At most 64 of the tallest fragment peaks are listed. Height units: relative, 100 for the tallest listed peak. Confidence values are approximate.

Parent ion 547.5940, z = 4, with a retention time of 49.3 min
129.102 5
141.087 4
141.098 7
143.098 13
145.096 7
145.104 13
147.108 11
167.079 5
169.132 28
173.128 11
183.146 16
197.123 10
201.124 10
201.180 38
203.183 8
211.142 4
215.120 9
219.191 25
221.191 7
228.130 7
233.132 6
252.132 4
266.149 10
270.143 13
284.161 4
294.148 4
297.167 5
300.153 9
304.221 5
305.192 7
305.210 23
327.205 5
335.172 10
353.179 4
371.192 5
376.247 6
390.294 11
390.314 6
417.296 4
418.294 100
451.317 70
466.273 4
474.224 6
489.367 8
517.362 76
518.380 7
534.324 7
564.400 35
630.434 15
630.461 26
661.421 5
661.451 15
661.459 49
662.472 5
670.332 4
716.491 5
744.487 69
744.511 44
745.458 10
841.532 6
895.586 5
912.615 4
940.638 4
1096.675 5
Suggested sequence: [+304.2054]-IVLNPVSSLADLPLK[+304.2054]
Estimated confidence: 99%
Chemical formula: C87[13C]14H175N23[15N]2O27
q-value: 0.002
Residues the ladder does not order: L3-N4, V6-L12
Peak annotations: internal-SL-CO = 173.128; internal-LP-CO = 183.146; internal-SL = 201.124; internal-LP = 211.142; internal-PVS-H2O = 266.149; internal-PVS = 284.161; internal-LAD = 300.153; whole tag = 305.210; internal-PVSS = 371.192; a1 = 390.294; b1 = 418.294; y1 = 451.317; a2 = 489.367; b2 = 517.362; y2 = 564.400; y3 = 661.451; a4 = 716.491; b4 = 744.487; b5 = 841.532

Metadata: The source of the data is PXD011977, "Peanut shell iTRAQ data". Sample source (organism): Arachis hypogaea. Proteolysis: trypsin. The experiment used TripleTOF 5600 as its mass spectrometer.